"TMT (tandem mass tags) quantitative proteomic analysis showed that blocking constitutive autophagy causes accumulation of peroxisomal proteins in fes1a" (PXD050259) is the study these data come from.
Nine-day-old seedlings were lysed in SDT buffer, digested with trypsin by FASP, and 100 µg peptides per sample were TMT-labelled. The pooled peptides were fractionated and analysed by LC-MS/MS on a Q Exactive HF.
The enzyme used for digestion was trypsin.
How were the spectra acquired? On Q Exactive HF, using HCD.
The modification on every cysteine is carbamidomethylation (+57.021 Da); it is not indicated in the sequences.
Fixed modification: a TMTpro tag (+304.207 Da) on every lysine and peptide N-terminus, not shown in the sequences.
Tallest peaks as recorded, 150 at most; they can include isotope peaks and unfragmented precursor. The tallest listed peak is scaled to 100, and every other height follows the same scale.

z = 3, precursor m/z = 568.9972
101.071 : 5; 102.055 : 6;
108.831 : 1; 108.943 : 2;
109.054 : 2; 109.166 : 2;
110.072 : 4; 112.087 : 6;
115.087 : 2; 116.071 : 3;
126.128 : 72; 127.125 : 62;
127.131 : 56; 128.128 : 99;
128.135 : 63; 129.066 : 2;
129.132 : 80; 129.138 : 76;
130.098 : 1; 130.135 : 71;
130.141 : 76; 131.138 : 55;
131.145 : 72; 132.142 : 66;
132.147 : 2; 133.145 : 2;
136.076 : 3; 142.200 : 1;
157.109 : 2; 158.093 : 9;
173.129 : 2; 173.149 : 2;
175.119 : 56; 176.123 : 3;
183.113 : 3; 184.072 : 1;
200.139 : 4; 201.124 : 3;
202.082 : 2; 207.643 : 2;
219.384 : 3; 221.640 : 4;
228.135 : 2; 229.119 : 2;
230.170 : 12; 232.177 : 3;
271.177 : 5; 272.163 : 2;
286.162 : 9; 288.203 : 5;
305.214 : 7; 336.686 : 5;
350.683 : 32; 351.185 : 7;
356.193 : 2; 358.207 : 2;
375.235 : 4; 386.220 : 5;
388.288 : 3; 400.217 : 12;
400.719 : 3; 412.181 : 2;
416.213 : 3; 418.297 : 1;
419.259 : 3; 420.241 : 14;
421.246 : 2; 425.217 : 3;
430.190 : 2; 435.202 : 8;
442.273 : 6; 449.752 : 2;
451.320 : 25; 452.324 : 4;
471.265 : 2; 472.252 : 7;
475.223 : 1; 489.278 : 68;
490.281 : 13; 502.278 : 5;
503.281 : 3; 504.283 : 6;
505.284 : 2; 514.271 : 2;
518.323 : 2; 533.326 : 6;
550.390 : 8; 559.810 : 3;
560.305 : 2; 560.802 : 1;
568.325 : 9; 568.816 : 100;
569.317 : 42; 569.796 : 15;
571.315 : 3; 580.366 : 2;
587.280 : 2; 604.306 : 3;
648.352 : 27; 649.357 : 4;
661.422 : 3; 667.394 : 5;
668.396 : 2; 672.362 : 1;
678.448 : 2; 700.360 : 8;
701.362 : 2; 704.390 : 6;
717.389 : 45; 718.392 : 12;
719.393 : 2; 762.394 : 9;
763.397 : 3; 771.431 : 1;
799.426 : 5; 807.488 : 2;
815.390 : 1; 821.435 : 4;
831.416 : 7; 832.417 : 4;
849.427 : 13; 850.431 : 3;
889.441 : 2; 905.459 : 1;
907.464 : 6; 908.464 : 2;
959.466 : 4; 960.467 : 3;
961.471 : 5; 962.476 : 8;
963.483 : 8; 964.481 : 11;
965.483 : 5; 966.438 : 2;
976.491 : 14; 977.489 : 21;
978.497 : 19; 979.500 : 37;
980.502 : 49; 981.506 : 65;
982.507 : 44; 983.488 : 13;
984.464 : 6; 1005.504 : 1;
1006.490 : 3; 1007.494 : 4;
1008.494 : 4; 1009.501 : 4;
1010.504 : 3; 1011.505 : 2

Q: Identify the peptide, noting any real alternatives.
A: HEEVVEQVK
Certainty: 99%

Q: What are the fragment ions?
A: 451.320: y1, 550.390: y2, 678.448: y3, 807.488: y4, 442.273: b1, 221.640: b1++, 571.315: b2, 286.162: b2++, 700.360: b3, 350.683: b3++, 799.426: b4, 400.217: b4++, 449.752: b5++, 514.271: b6++, 661.422: y3-NH3, 672.362: a3, 771.431: a4, 101.071: Imm-Q, 102.055: Imm-E, 110.072: Imm-H, 305.214: tag ion, 126.128: tag reporter, 127.125: tag reporter, 127.131: tag reporter, 128.128: tag reporter, 128.135: tag reporter, 129.132: tag reporter, 129.138: tag reporter, 130.135: tag reporter, 130.141: tag reporter, 131.138: tag reporter, 131.145: tag reporter, 132.142: tag reporter, 132.147: tag reporter, 133.145: tag reporter, 351.185: b3++ isotope, 400.719: b4++ isotope, 452.324: y1 isotope, 701.362: b3 isotope
Apparently also in the isolation window: DLDNSIR (2+, m/z 568.81): 175.119: y1, 288.203: y2, 375.235: y3, 489.278: y4, 533.326: b2, 604.306: y5, 648.352: b3, 717.389: y6, 762.394: b4, 849.427: b5